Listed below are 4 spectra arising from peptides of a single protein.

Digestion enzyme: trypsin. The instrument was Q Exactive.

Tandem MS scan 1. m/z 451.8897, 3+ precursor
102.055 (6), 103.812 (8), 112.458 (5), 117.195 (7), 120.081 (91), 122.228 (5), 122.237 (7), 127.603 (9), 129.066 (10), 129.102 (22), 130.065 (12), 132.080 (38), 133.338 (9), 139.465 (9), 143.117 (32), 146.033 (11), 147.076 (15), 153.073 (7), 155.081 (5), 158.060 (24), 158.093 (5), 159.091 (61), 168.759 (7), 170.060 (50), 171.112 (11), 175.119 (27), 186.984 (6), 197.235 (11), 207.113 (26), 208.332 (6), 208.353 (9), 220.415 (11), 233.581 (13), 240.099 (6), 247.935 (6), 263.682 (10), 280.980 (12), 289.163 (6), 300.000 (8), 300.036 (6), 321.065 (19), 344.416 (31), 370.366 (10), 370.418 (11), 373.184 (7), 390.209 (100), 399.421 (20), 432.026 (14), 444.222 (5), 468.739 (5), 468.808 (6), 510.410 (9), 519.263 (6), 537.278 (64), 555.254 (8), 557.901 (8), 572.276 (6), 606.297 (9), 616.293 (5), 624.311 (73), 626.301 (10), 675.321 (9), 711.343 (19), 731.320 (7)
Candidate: WKEQASSFTNR, 99%
Peak labels: y3+ (390.209) | imm. F (120.081) | y5+ (624.311) | y4+ (537.278) | imm. W (159.091) | y1+ (175.119) | y6+ (711.343) | y5-H2O+ (606.297) | b4-NH3+ (555.254) | y3-NH3+ (373.184) | y2+ (289.163) | imm. E (102.055) | y4-H2O+ (519.263) | b3+ (444.222) | b2++ (158.093)

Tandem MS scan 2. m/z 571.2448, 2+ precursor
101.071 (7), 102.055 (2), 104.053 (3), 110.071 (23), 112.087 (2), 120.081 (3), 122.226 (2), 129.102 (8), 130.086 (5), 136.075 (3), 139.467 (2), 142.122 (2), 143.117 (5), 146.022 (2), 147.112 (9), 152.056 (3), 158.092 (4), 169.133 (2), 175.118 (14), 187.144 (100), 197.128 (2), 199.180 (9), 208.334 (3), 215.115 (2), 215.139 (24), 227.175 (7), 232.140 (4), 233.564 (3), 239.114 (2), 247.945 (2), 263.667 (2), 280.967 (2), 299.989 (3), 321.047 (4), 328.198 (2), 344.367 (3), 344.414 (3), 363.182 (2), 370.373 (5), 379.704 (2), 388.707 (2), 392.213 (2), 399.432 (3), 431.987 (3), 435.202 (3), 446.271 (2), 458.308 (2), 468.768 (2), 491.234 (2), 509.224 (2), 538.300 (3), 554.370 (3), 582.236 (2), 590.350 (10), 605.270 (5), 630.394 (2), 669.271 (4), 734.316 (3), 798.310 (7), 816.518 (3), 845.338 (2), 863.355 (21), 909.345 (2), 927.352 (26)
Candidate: TLEESM[Oxidation]EMR, 95%
Peak labels: a2+ (187.144) | y7+ (927.352) | b2+ (215.139) | y7-CH4SO+ (863.355) | y1+ (175.118) | y6+ (798.310) | y5-CH4SO+ (605.270) | y5+ (669.271) | y1-NH3+ (158.092) | y3+ (435.202) | y6-CH4SO+ (734.316) | imm. M (104.053) | y7-H2O+ (909.345) | imm. R-NH3 (112.087) | y4+ (582.236) | b2-H2O+ (197.128) | imm. E (102.055)

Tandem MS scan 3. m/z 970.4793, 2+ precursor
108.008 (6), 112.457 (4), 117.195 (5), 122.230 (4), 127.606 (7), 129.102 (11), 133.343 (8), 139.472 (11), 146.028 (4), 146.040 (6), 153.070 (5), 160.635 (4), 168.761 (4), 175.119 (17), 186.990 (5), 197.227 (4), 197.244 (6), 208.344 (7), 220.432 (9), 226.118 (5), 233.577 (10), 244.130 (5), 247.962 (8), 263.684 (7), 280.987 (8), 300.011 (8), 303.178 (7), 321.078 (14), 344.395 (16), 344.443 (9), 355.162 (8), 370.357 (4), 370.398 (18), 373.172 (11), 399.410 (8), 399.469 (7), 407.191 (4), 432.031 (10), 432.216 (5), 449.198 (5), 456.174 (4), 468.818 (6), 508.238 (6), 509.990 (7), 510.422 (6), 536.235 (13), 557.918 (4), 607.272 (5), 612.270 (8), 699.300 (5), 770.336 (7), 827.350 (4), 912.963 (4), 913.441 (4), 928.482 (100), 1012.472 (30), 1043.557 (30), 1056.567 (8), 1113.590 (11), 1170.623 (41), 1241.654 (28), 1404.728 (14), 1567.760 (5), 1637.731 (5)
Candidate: DKEYYAGGKPQGTIEQR, 99%
Peak labels: y8+ (928.482) | y11+ (1170.623) | b9+ (1012.472) | y12+ (1241.654) | y1+ (175.119) | y13+ (1404.728) | b4+ (536.235) | b3+ (373.172) | y10+ (1113.590) | b3-H2O+ (355.162) | y9+ (1056.567) | y2+ (303.178) | b6+ (770.336) | a4+ (508.238) | b2-H2O+ (226.118) | y14+ (1567.760) | b2+ (244.130) | y3+ (432.216) | b5+ (699.300) | y16++ (912.963) | b7+ (827.350) | internal EYY (456.174)

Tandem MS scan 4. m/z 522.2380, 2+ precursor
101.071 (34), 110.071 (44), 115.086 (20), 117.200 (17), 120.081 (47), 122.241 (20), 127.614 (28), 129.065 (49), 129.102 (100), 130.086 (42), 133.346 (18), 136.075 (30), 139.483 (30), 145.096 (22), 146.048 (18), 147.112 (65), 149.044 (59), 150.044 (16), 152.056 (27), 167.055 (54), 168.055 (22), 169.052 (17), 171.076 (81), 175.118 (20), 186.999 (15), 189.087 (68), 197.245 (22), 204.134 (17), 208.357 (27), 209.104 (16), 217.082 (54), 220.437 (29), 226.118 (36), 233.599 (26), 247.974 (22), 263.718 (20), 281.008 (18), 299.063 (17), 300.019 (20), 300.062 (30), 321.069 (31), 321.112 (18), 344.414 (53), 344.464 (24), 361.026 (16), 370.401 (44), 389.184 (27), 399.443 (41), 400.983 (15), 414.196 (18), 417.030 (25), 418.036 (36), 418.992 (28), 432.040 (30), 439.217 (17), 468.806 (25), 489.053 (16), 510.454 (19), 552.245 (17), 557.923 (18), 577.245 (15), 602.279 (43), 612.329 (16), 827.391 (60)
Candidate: TDPQYYEK, 95%
Peak labels: y1-H2O+ (129.102) | a2+ (189.087) | y1+ (147.112) | y6+ (827.391) | b2+ (217.082) | y4+ (602.279) | y1-NH3+ (130.086) | imm. Q (101.071) | imm. Y (136.075) | y6++ (414.196) | internal PQYY (552.245) | y3+ (439.217)

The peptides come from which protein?
Primer terminal protein (3, P03681, Bacillus phage).

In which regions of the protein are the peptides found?
WKEQASSFTNR (60-70), DKEYYAGGKPQGTIEQR (114-130), TLEESMEMR (161-169), TDPQYYEK (170-177).

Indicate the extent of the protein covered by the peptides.
Of 266 residues, they cover 45 (17%).